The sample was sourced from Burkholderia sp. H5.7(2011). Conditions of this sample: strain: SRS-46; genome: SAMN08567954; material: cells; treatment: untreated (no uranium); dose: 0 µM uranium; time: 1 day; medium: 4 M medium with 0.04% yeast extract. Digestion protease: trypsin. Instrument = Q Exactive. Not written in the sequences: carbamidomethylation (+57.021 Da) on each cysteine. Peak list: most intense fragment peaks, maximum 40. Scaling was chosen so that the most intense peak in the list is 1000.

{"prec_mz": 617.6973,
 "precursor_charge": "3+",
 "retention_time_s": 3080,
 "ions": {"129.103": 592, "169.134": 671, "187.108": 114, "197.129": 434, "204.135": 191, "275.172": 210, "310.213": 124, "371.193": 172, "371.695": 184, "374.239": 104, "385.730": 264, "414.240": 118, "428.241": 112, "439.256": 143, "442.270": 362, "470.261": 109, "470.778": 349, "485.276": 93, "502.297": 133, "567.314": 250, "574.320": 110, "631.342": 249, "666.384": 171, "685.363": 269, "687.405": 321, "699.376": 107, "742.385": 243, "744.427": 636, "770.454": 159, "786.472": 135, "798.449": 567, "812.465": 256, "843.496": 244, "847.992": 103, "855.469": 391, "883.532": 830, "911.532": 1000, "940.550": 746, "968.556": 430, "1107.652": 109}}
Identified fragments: -
What it could be: none found
Precursor neutral mass: 1850.070 Da